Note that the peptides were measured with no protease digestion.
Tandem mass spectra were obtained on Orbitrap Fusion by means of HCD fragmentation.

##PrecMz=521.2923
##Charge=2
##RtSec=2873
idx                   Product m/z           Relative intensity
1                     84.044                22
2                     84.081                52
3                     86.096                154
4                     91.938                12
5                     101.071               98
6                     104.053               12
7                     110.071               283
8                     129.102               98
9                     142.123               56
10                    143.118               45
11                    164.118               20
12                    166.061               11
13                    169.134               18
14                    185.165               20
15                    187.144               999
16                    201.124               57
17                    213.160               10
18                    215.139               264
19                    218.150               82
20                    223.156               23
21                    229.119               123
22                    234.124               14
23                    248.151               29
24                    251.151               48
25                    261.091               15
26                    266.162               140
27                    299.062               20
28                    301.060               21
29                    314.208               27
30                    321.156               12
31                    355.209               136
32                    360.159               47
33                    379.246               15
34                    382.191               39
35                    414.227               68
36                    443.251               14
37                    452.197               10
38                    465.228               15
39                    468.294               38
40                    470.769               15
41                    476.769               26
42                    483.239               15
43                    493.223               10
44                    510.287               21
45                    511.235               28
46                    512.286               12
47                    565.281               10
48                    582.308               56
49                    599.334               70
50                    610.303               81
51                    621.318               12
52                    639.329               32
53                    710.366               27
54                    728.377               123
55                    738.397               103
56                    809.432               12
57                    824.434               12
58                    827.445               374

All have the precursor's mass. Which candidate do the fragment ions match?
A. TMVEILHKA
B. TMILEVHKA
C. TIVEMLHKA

C, i.e. TIVEMLHKA. Number of matched b and y ions: 6 for A, 5 for B and 13 for C.

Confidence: near certain
Peak annotations: 187.144 [a2] | 827.445 [y7] | 110.071 [imm(H)] | 215.139 [b2] | 86.096 [imm(L/I)] | 266.162 [HK internal] | 355.209 [y3] | 728.377 [y6] | 229.119 [VE internal] | 218.150 [y2] | 599.334 [y5] | 414.227 [y7(2+)] | 201.124 [y2-NH3] | 582.308 [y5-NH3] | 84.081 [imm(K-NH3)] | 251.151 [LH internal] | 360.159 [VEM internal] | 382.191 [MLH internal] | 468.294 [y4] | 511.235 [EMLH internal] | 710.366 [y6-H2O] | 314.208 [b3] | 476.769 [b8(2+)] | 223.156 [LH-CO internal] | 84.044 [imm(E-H2O)] | 510.287 [MLHK internal] | 185.165 [IV-CO internal] | 261.091 [EM internal] | 470.769 [y8(2+)] | 379.246 [LHK internal] | 443.251 [b4] | 104.053 [imm(M)] | 512.286 [precursor-H2O(2+)] | 824.434 [b7] | 809.432 [y7-H2O] | 213.160 [IV internal]